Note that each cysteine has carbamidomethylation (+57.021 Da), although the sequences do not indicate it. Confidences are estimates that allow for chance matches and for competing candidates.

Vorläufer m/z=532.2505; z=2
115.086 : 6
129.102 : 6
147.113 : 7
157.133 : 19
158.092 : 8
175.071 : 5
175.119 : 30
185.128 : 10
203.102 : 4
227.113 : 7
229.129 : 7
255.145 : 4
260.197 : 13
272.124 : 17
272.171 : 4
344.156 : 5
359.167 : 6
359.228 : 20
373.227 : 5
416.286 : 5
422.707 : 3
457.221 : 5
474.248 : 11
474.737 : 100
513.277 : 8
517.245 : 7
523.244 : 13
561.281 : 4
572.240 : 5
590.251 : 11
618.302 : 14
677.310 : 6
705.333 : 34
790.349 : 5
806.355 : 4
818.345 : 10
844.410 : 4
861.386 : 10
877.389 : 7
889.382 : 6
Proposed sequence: DSRSGSPMAR
Confidence in the match: 0.99
Mods: none
Molecular formula: C40H70N16O16S
From protein: Myelin basic protein (MBP, P02686)
Residues: 294-303
Taxon: Homo sapiens
Residues whose order the peaks leave open: S2-R3
Ions assigned:
mz,ion
474.737,y9++
705.333,y7
175.119,y1
618.302,y6
523.244,precursor-H2O++
590.251,b6
474.248,y4
861.386,a9
818.345,b8
158.092,y1-NH3
229.129,y2-NH3
889.382,b9
359.167,b3
175.071,a2
457.221,y4-NH3
344.156,b7++
572.240,b6-H2O
790.349,a8
561.281,y5
844.410,y8-NH3
422.707,y8-NH3++

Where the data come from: organism=Homo sapiens. The sample: clinical group: histologically normal; time: adult; material: spinal cord; extract: basic reversed-phase peptide fractionation; method: basic reversed-phase fractionation, LTQ Orbitrap Elite; fraction: 11. Digest: trypsin. MS/MS fragmentation: HCD.